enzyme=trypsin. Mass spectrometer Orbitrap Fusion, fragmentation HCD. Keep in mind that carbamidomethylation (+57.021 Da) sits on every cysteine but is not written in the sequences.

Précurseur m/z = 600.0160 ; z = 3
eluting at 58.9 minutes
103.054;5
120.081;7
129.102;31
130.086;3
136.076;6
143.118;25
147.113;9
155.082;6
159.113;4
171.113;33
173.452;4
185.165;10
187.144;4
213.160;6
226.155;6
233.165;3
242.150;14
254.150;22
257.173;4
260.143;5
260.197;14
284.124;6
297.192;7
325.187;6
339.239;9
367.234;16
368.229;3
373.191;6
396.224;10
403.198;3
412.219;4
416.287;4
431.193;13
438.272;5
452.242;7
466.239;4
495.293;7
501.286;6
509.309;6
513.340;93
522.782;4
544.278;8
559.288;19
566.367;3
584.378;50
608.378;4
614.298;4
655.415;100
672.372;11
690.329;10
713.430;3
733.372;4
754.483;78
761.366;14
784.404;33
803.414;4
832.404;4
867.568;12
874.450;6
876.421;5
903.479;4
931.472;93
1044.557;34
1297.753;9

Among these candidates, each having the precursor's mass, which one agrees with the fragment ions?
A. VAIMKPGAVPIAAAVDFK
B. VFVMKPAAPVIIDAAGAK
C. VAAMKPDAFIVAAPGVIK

Result: C, VAAMKPDAFIVAAPGVIK. Matched b and y fragment ions: 2 for A, 1 for B and 20 for C.

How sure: 0.99
Ions assigned: y1 (147.113), y2 (260.197), y4 (416.287), y5 (513.340), y5 2+ (257.173), y6 (584.378), y7 (655.415), y8 (754.483), y9 (867.568), y13 (1297.753), y14 2+ (713.430), b2 (171.113), b3 (242.150), b4 (373.191), b5 (501.286), b8 (784.404), b9 (931.472), b9 2+ (466.239), b10 (1044.557), b10 2+ (522.782), y1-H2O (129.102), y1-NH3 (130.086), a2 (143.118), a9 (903.479), int PG (155.082), int IV-CO (185.165), int IV (213.160), int KP (226.155), int PGV (254.150), int MK (260.143), int PDA (284.124), int APGV (325.187), int PGVI (367.234), int KPDA (412.219), int PDAF (431.193), int PDAFI (544.278), Imm-F (120.081)